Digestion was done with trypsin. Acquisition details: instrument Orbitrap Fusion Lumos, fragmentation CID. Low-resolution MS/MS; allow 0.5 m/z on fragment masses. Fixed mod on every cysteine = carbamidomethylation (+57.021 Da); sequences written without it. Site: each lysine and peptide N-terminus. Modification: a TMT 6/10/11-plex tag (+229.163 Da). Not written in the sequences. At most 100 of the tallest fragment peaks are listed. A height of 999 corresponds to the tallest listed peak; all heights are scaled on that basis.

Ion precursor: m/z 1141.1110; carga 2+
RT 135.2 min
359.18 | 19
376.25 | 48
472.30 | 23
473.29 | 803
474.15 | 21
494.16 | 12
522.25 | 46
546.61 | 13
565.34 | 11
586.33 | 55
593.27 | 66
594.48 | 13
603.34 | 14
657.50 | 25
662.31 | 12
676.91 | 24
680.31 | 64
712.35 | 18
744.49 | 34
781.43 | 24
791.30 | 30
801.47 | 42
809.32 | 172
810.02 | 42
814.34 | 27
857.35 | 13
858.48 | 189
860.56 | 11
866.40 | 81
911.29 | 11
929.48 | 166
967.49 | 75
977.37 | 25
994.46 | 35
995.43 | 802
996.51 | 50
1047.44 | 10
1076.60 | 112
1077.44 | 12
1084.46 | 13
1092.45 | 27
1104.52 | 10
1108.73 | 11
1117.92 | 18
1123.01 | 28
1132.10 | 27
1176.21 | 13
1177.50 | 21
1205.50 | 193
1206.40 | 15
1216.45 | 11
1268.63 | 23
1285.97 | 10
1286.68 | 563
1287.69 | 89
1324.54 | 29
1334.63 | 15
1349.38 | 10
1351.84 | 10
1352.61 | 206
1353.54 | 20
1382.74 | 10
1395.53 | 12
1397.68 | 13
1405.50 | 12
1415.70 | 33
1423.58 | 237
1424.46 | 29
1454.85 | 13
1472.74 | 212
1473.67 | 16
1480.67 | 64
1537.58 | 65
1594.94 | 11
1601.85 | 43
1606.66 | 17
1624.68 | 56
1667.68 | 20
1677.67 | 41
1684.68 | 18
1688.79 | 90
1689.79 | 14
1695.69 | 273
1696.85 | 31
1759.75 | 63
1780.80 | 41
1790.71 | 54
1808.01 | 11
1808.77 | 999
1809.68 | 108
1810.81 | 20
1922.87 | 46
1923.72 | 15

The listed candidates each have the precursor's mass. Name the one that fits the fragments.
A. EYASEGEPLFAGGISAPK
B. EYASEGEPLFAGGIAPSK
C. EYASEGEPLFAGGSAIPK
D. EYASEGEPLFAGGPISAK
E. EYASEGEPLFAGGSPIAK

C. Matched b and y ions by option: 28 for A, 26 for B, 32 for C, 26 for D and 28 for E.

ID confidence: near certain, 99%
Assignments:
1808.77 → b16
473.29 → y2
995.43 → b7
1286.68 → y11
1695.69 → b15
1423.58 → b11
1472.74 → y13
1352.61 → b10
1205.50 → b9
858.48 → y7
809.32 → b5
929.48 → y8
1076.60 → y9
1809.68 → b16 iso1
1688.79 → y15
1287.69 → y11 iso1
866.40 → b6
967.49 → a7
593.27 → b3
1537.58 → b13
680.31 → b4
1480.67 → b12
1759.75 → y16
1624.68 → b14
586.33 → y3
1790.71 → b16-H2O
996.51 → b7 iso1
376.25 → y1
1922.87 → y17
522.25 → b2
1601.85 → y14
801.47 → y6
1780.80 → a16
1677.67 → b15-H2O
744.49 → y5
1415.70 → y12
1696.85 → b15 iso1
791.30 → b5-H2O
1424.46 → b11 iso1
1324.54 → a10
1092.45 → b8
1132.10 → precursor-H2O++
657.50 → y4
977.37 → b7-H2O
781.43 → a5
1268.63 → y11-H2O
474.15 → y2 iso1
1177.50 → a9
1353.54 → b10 iso1
1473.67 → y13 iso1
1206.40 → b9 iso1
1923.72 → y17 iso1
1689.79 → y15 iso1
1077.44 → y9 iso1